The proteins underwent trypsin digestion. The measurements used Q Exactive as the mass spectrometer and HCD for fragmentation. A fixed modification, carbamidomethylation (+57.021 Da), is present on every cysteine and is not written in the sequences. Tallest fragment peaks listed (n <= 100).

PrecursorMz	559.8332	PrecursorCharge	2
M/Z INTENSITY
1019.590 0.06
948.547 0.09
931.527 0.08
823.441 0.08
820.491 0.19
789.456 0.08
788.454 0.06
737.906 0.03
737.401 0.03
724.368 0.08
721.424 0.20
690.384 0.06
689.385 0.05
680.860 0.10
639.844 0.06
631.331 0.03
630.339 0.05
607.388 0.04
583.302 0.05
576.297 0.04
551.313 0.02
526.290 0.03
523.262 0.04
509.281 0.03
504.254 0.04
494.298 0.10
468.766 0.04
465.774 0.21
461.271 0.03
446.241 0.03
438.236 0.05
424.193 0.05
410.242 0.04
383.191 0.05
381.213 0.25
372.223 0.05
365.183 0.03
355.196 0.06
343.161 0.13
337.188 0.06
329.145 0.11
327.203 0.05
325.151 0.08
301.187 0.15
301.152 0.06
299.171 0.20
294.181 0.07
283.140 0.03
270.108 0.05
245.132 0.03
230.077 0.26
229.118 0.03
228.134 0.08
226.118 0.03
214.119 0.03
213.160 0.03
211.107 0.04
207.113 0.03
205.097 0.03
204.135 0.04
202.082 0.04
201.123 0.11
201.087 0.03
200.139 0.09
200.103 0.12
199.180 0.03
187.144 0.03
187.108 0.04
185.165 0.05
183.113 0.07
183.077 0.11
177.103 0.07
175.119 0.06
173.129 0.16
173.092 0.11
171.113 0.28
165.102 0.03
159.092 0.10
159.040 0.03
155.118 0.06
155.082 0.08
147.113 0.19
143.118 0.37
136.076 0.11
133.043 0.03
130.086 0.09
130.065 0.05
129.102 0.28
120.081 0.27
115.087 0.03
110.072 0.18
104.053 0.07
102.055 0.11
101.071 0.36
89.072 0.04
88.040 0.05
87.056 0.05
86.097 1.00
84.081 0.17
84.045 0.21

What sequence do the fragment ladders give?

The precursor at m/z 559.8332, charge 2+, has a neutral mass of 1117.652 Da.

The y ladder begins at 19.018 (water plus a proton) and is read from the C-terminus:
y1 147.113: +128.095 = K
y2 294.181: +147.068 = F
y3 381.213: +87.032 = S
y4 494.298: +113.085 = L/I
y6 721.424: +227.126 = a gap, perhaps A + R, or L/I + N, or Q + V
y7 820.491: +99.067 = V
y8 948.547: +128.056 = Q
y9 1019.590: +71.043 = A
Subtract the last y ion from the whole peptide (MH+): 99.07 = V

The b ladder begins at 1.007 (a proton) and is read from the N-terminus:
b2 171.113: +170.106 = a gap, perhaps A + V, or G + L/I
b3 299.171: +128.058 = Q

Combined: VAQV[gap 227.126]LSFK. These steps give only the mass of each gap. Read L as L or I.

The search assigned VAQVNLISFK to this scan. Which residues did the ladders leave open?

The gap of 227.126 is NL, calculated 227.127.
The whole peptide comes to 1117.650 Da, against 1117.652 measured.

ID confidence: 99%
Labelled peaks:
* 84.045 = imm(Q-NH3)
* 84.081 = imm(K-NH3)
* 86.097 = imm(L/I)
* 87.056 = imm(N)
* 101.071 = imm(Q)
* 120.081 = imm(F)
* 129.102 = y1-H2O
* 130.086 = y1-NH3
* 143.118 = a2
* 147.113 = y1
* 171.113 = b2
* 294.181 = y2
* 299.171 = b3
* 327.203 = VNL internal
* 381.213 = y3
* 465.774 = y8-H2O++
* 494.298 = y4
* 551.313 = parent-NH3++
* 721.424 = y6
* 820.491 = y7
* 931.527 = y8-NH3
* 948.547 = y8
* 1019.590 = y9